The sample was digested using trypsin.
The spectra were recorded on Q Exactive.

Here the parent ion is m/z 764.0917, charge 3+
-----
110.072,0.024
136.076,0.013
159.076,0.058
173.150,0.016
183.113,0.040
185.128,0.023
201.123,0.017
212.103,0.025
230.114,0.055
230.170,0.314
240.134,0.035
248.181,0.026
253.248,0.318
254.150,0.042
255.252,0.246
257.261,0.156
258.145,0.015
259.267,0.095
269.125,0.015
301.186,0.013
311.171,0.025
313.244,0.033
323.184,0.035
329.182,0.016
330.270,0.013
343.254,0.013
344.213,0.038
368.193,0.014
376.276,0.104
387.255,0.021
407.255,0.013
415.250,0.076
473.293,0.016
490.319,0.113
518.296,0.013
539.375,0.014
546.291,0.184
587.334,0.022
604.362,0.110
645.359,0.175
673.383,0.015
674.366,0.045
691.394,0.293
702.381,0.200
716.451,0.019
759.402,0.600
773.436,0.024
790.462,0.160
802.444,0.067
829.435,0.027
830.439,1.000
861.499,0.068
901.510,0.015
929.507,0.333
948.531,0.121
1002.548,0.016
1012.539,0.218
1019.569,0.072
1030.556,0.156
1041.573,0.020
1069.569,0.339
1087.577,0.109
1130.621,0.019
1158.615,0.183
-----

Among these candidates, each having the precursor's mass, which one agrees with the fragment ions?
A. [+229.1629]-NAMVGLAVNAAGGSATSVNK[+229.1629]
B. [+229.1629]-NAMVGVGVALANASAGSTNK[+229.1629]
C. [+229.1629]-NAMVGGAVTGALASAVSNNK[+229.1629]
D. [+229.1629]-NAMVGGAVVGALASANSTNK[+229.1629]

Answer: C
Number of matched b and y ions: 7 for A, 7 for B, 19 for C and 10 for D.

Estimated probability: 99%
Explained peaks: [(159.076, "internal TG"), (183.113, "internal VT-H2O"), (185.128, "internal AL"), (201.123, "internal VT"), (212.103, "internal TGA-H2O"), (230.114, "internal TGA"), (230.170, "whole tag"), (240.134, "internal VTG-H2O"), (258.145, "internal VTG"), (329.182, "internal GAVT"), (344.213, "b1"), (376.276, "y1"), (387.255, "a2"), (415.250, "b2"), (473.293, "y2-NH3"), (490.319, "y2"), (518.296, "a3"), (546.291, "b3"), (587.334, "y3-NH3"), (604.362, "y3"), (645.359, "b4"), (673.383, "y4-H2O"), (674.366, "y4-NH3"), (691.394, "y4"), (702.381, "b5"), (759.402, "b6"), (773.436, "y5-NH3"), (790.462, "y5"), (802.444, "a7"), (830.439, "b7"), (861.499, "y6"), (901.510, "a8"), (929.507, "b8"), (948.531, "y7"), (1002.548, "y8-NH3"), (1012.539, "b9-H2O"), (1019.569, "y8"), (1030.556, "b9"), (1069.569, "b10-H2O"), (1087.577, "b10"), (1130.621, "a11"), (1158.615, "b11")]